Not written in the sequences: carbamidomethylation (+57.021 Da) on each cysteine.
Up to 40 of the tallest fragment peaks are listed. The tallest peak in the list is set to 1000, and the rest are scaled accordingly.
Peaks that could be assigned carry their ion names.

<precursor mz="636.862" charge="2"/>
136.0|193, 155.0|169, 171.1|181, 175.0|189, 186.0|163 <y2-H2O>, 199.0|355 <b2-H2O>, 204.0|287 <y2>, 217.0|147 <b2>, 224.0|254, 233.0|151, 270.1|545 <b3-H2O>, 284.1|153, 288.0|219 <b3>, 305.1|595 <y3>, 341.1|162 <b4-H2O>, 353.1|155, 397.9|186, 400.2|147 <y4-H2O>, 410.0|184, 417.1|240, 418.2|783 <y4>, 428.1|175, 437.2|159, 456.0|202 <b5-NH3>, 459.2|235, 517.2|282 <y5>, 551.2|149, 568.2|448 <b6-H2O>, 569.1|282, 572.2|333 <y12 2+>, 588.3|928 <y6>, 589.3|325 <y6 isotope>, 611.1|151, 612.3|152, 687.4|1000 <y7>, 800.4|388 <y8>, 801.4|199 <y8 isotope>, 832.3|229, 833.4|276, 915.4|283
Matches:
1. ESAANLVAVLTGK | secure, 99%
Modifications: none
Elemental formula: C55H97N15O19
Monoisotopic mass: 1271.7085 Da
Bond coverage: 10 of 12
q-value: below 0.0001
From protein: Response regulator receiver protein (Tery_4223, Q10X00)
Species: Trichodesmium erythraeum
Order not fixed by the main ion series: A4-N5, G12-K13

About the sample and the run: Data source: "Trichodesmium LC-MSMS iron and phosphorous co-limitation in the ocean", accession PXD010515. The material is from Trichodesmium erythraeum IMS101. Conditions of this sample: strain: IMS101. enzyme=trypsin. Note that the instrument was Orbitrap Fusion. Low-resolution MS/MS; allow 0.5 m/z on fragment masses.